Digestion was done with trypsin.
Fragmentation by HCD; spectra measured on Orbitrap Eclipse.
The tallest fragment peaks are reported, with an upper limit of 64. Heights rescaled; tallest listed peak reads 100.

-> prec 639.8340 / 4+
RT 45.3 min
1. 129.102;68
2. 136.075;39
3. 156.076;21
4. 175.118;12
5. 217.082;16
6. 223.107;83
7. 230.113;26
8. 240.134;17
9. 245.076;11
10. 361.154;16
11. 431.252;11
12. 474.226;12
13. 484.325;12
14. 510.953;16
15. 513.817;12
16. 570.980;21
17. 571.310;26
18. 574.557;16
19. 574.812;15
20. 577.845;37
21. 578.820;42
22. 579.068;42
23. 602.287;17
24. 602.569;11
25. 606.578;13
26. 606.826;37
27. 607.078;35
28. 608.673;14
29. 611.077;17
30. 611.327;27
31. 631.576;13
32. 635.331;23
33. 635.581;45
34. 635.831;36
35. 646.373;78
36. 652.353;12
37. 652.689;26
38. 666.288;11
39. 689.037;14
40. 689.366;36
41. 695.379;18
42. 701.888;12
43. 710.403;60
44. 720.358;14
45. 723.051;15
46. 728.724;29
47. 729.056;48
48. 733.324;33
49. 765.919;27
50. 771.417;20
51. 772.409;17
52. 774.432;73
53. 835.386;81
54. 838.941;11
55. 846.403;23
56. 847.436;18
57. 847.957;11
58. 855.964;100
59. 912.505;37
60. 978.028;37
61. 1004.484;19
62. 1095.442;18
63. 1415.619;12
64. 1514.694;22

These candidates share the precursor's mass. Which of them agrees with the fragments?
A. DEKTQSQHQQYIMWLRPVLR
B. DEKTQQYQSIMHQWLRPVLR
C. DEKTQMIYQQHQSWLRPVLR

Pick C, DEKTQMIYQQHQSWLRPVLR. Ion types: b and y; matched: 9 for A, 9 for B and 19 for C.

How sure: 0.99
Fragment matches: 175.118 = y1+ +R | 484.325 = y4+ +PVL | 513.817 = y8++ | 577.845 = y9++ +Q | 646.373 = y10++ +H | 431.252 = y10+++ | 710.403 = y11++ +Q | 774.432 = y12++ +Q | 855.964 = y13++ +Y | 570.980 = y13+++ | 912.505 = y14++ +I | 608.673 = y14+++ | 978.028 = y15++ +M | 652.353 = y15+++ | 728.724 = y17+++ +TQ | 771.417 = y18+++ +K | 578.820 = y18++++ | 611.077 = y19++++ +E | 245.076 = b2+ +DE | 733.324 = b6+ | 846.403 = b7+ +I | 701.888 = y11-NH3++ | 765.919 = y12-NH3++ | 217.082 = a2+ | 635.331 = parent-H2O++++ | 635.581 = parent-NH3++++ | 230.113 = internal TQ | 361.154 = internal TQM | 136.075 = imm. Y | 571.310 = y13+++ M+1 | 579.068 = y18++++ M+1 | 611.327 = y19++++ M+1 | 635.831 = parent-NH3++++ M+1 | 652.689 = y15+++ M+1 | 729.056 = y17+++ M+1